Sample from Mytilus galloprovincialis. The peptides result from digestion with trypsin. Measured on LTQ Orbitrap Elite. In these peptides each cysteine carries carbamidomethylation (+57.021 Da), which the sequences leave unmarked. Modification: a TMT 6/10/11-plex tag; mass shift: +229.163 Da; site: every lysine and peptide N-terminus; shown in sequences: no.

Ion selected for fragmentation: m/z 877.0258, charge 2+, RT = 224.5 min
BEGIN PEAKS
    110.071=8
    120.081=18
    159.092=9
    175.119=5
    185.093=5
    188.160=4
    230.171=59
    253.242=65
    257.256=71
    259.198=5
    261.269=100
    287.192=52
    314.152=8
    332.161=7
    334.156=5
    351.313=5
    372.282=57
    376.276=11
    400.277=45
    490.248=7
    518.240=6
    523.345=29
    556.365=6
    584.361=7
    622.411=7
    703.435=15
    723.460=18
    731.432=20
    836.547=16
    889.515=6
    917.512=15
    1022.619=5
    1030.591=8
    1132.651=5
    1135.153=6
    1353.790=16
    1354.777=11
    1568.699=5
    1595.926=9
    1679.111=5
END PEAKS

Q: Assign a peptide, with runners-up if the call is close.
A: GIPSFWLTVFK
P(correct): 0.99

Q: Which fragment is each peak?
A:
120.081,imm. F
159.092,imm. W
185.093,int. PS
230.171,cleaved tag
259.198,a1
287.192,b1
314.152,int. PSF-H2O
332.161,int. PSF
334.156,int. FW
372.282,a2
376.276,y1
400.277,b2
518.240,int. PSFW
523.345,y2
556.365,a4
584.361,b4
622.411,y3
703.435,a5
723.460,y4
731.432,b5
836.547,y5
889.515,a6
917.512,b6
1022.619,y6
1030.591,b7
1353.790,y9

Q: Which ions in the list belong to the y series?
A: y1, y2, y3, y4, y5, y6 and y9.

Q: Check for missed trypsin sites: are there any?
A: None.

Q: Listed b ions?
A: b1, b2, b4, b5, b6 and b7.

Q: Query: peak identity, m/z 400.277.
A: That's b2 at m/z 400.277, in other words the first 2 residues (GI), charge 1+.